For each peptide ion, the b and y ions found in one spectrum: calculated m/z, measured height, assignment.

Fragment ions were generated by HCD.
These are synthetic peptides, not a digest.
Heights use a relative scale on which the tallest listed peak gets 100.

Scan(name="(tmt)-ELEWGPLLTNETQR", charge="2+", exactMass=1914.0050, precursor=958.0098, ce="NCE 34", m_z=[175.119, 359.213, 404.225, 472.297, 601.339, 647.311, 748.358, 787.419, 844.440, 861.442, 1054.577, 1071.579, 1128.601, 1167.661, 1314.680, 1443.723], intensity=[24, 65, 24, 35, 100, 6, 18, 35, 35, 12, 18, 24, 41, 12, 24, 6], ion=["y1+", "b1+", "y3+", "b2+", "b3+", "y5+", "y6+", "b4+", "b5+", "y7+", "b7+", "y9+", "y10+", "b8+", "y11+", "y12+"])

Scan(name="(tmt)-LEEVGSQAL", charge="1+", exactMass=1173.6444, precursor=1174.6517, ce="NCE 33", m_z=[343.254, 472.297, 574.320, 601.339, 700.408, 757.429, 844.461, 972.520, 1043.557], intensity=[24, 42, 2, 100, 56, 35, 30, 38, 25], ion=["b1+", "b2+", "y6+", "b3+", "b4+", "b5+", "b6+", "b7+", "b8+"])

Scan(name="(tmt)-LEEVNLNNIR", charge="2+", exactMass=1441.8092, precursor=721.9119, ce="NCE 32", m_z=[175.119, 288.203, 343.254, 402.246, 472.297, 516.289, 601.339, 629.373, 700.408, 743.416, 814.451, 842.484, 927.535, 971.527, 1041.578, 1100.569, 1155.621], intensity=[77, 21, 59, 10, 50, 13, 75, 14, 53, 26, 100, 49, 39, 49, 32, 82, 41], ion=["y1+", "y2+", "b1+", "y3+", "b2+", "y4+", "b3+", "y5+", "b4+", "y6+", "b5+", "y7+", "b6+", "y8+", "b7+", "y9+", "b8+"])

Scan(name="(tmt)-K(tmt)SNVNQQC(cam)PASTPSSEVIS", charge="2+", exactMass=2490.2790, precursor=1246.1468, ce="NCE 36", m_z=[587.428, 674.460, 718.362, 788.503, 793.430, 819.409, 836.946, 887.470, 979.512, 1001.614, 1023.028, 1074.531, 1087.549, 1129.673, 1137.083, 1257.732, 1417.762, 1585.852, 1672.884, 1773.932], intensity=[59, 12, 43, 41, 88, 18, 51, 43, 14, 61, 18, 24, 59, 65, 26, 100, 65, 22, 16, 20], ion=["b1+", "b2+", "y7+", "b3+", "b10++", "y8+", "b11++", "b12++", "b14++", "b5+", "b15++", "y11+", "b16++", "b6+", "b17++", "b7+", "b8+", "b10+", "b11+", "b12+"])

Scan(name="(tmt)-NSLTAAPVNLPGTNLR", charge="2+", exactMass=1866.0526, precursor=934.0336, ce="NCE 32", m_z=[175.119, 344.213, 431.245, 544.329, 645.377, 657.368, 716.414, 770.452, 787.451, 884.495, 983.563, 1080.616, 1097.615, 1151.653, 1210.699, 1222.690, 1323.738, 1436.822, 1523.854, 1692.948], intensity=[23, 23, 35, 38, 35, 38, 54, 12, 96, 15, 12, 100, 19, 35, 27, 31, 42, 15, 19, 4], ion=["y1+", "b1+", "b2+", "b3+", "b4+", "y6+", "b5+", "y7+", "b6+", "y8+", "y9+", "y10+", "b9+", "y11+", "b10+", "y12+", "y13+", "y14+", "y15+", "b15+"])

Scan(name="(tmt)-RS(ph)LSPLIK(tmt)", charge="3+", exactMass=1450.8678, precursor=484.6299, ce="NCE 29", m_z=[193.639, 245.184, 277.138, 333.681, 350.252, 376.276, 377.197, 386.271, 393.768, 425.723, 482.265, 489.360, 538.807, 602.444, 699.497, 753.386, 786.529, 899.613], intensity=[4, 1, 22, 5, 27, 35, 74, 2, 1, 4, 24, 41, 8, 10, 100, 4, 8, 4], ion=["b1++", "y2++", "b2++", "b3++", "y4++", "y1+", "b4++", "b1+", "y5++", "b5++", "b6++", "y2+", "b7++", "y3+", "y4+", "b4+", "y5+", "y6+"])

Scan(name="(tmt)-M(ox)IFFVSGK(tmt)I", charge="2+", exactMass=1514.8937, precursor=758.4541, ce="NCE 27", m_z=[377.206, 489.360, 490.290, 546.381, 633.413, 637.358, 692.907, 732.482, 784.427, 879.550, 883.495, 970.527, 1026.619, 1139.703], intensity=[77, 7, 71, 41, 82, 45, 100, 53, 33, 54, 39, 12, 53, 43], ion=["b1+", "y2+", "b2+", "y3+", "y4+", "b3+", "b8++", "y5+", "b4+", "y6+", "b5+", "b6+", "y7+", "y8+"])

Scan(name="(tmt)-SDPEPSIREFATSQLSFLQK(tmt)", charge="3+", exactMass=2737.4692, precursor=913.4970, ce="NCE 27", m_z=[376.276, 432.229, 658.325, 851.519, 1041.083, 1154.131], intensity=[9, 100, 18, 9, 18, 64], ion=["y1+", "b2+", "b4+", "y5+", "y16++", "y18++"])

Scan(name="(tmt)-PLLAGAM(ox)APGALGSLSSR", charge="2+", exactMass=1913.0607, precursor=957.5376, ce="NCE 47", m_z=[175.119, 262.151, 327.223, 349.183, 440.307, 462.267, 549.299, 553.391, 606.321, 624.428, 681.450, 719.405, 752.487, 790.442, 847.463, 944.516, 1015.553], intensity=[48, 14, 15, 10, 100, 9, 5, 47, 7, 17, 28, 3, 19, 3, 3, 12, 6], ion=["y1+", "y2+", "b1+", "y3+", "b2+", "y4+", "y5+", "b3+", "y6+", "b4+", "b5+", "y7+", "b6+", "y8+", "y9+", "y10+", "y11+"])

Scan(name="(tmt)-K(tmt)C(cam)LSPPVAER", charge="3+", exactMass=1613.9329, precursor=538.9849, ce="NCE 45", m_z=[175.119, 294.218, 304.162, 334.690, 374.233, 375.199, 430.775, 474.291, 522.817, 571.320, 587.428, 620.878, 668.373, 747.459, 755.405, 860.543, 868.489, 947.575, 1028.519], intensity=[100, 13, 6, 2, 41, 8, 31, 75, 8, 29, 8, 4, 38, 8, 20, 5, 10, 8, 15], ion=["y1+", "b1++", "y2+", "y6++", "b2++", "y3+", "b3++", "b4++", "b5++", "y5+", "b1+", "b7++", "y6+", "b2+", "y7+", "b3+", "y8+", "b4+", "y9+"])

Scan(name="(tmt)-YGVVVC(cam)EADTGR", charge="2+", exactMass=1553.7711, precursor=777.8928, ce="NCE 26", m_z=[175.119, 232.140, 333.188, 393.234, 448.215, 450.255, 519.252, 549.323, 648.295, 648.392, 747.460, 808.325, 1006.462, 1036.533, 1105.531, 1107.571, 1162.552, 1222.598, 1323.645, 1380.667], intensity=[9, 3, 100, 22, 3, 7, 16, 23, 2, 21, 19, 9, 17, 14, 4, 6, 20, 61, 3, 4], ion=["y1+", "y2+", "y3+", "b1+", "y4+", "b2+", "y5+", "b3+", "y6+", "b4+", "b5+", "y7+", "y9+", "b7+", "y10+", "b8+", "y11+", "b9+", "b10+", "b11+"])